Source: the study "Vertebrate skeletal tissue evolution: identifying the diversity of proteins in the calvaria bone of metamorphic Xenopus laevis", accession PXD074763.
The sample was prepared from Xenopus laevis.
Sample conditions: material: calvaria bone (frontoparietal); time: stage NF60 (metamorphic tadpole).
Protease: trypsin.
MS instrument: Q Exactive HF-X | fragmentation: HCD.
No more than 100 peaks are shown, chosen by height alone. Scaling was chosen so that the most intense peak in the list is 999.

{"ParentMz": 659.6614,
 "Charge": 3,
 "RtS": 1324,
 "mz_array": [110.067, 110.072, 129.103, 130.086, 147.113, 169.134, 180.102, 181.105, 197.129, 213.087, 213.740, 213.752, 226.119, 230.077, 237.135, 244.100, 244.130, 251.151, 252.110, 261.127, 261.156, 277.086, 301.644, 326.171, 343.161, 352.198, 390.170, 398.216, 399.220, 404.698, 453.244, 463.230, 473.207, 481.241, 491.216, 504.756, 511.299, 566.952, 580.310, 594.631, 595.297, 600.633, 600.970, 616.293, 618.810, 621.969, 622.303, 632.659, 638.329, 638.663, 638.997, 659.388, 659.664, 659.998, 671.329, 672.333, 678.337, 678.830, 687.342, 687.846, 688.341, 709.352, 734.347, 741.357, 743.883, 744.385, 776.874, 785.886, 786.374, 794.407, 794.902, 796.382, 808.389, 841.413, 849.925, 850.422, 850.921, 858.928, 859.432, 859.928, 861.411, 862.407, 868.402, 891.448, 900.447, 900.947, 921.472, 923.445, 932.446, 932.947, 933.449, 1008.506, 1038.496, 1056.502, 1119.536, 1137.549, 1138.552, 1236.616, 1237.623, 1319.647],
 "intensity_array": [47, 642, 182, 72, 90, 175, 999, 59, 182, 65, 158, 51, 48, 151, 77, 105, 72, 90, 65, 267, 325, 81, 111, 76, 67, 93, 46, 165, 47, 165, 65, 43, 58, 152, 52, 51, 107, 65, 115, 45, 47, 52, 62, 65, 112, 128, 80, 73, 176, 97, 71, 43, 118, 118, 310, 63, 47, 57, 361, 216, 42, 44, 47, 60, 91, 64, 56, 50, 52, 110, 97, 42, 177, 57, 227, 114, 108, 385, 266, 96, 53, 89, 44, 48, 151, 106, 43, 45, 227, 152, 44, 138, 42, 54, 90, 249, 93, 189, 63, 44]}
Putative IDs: {"LM(ox)ETLHVESLHC(cam)LHNK": "99%"}
Molecular formula: C84H137N25O26S2 | Bond coverage: 15 of 15 | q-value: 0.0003 | From protein: Alpha-2-antiplasmin isoform X1 (serpinf2.L, A0A1L8HD88) | Location: 265-280 | Species: Xenopus laevis | Order not fixed by the main ion series: none
Fragment ions: 147.113 y1+, 261.156 y2+, 398.216 y3+, 511.299 y4+, 671.329 y5+, 808.389 y6+, 404.698 y6++, 921.472 y7+, 1008.506 y8+, 504.756 y8++, 1137.549 y9+, 1236.616 y10+, 618.810 y10++, 687.342 y11++, 743.883 y12++, 794.407 y13++, 932.446 y15++, 621.969 y15+++, 261.127 b2+, 390.170 b3+, 491.216 b4+, 741.357 b6+, 1056.502 b9+, 129.103 y1-H2O+, 130.086 y1-NH3+, 244.130 y2-NH3+, 1119.536 y9-H2O+, 678.337 y11-H2O++, 678.830 y11-NH3++, 785.886 y13-NH3++, 849.925 y14-H2O++, 900.447 y15-CH4SO++, 923.445 y15-H2O++, 197.129 b2-CH4SO+, 326.171 b3-CH4SO+, 473.207 b4-H2O+, 1038.496 b9-H2O+, 638.329 p-CH4SO+++, 659.664 p+++, 237.135 HV internal, 251.151 LH internal, 252.110 HN internal, 277.086 M(ox)E internal, 352.198 TLH internal, 481.241 ETLH internal, 110.072 imm. H, 399.220 y3+ isotope, 622.303 y15+++ isotope, 638.663 p-CH4SO+++ isotope, 638.997 p-CH4SO+++ 2nd isotope, 659.998 p+++ isotope, 672.333 y5+ isotope, 687.846 y11++ isotope, 688.341 y11++ 2nd isotope, 744.385 y12++ isotope, 794.902 y13++ isotope, 850.422 y14-H2O++ isotope, 850.921 y14-H2O++ 2nd isotope, 900.947 y15-CH4SO++ isotope, 932.947 y15++ isotope, 933.449 y15++ 2nd isotope, 1138.552 y9+ isotope, 1237.623 y10+ isotope